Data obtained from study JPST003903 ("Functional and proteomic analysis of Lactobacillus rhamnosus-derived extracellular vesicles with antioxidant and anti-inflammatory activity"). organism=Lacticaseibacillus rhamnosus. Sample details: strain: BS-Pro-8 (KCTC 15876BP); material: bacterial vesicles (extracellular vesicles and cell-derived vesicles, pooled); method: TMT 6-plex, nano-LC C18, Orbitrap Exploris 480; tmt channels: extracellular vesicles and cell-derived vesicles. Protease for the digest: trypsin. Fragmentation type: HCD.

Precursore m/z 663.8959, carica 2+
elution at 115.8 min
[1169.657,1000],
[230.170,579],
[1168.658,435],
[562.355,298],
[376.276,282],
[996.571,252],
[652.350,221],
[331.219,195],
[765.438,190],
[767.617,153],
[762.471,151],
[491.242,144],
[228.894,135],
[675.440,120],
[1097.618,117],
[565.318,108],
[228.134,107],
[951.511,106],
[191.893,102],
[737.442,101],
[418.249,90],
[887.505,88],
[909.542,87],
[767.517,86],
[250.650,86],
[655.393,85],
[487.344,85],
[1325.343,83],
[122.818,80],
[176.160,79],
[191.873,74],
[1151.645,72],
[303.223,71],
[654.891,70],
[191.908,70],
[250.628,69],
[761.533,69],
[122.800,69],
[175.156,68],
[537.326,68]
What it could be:
  [TMT6plex]-TSFSIWK[TMT6plex], 0.99
Elemental formula: C58[13C]8H101N11[15N]2O15
Calculated mass: 1325.7749 Da
Mass error: +1.8 ppm
Explained intensity: 48%
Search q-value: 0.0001
Observed mass: 1325.777 Da
Order not shown by the fragments: none
Fragment ions: 230.17 -> intact tag; 303.22 -> a1; 331.22 -> b1; 376.28 -> y1; 418.25 -> b2; 537.33 -> a3; 562.36 -> y2; 565.32 -> b3; 652.35 -> b4; 654.89 -> parent-H2O++; 655.39 -> parent-H2O++ M+1; 675.44 -> y3; 737.44 -> a5; 762.47 -> y4; 765.44 -> b5; 909.54 -> y5; 951.51 -> b6; 996.57 -> y6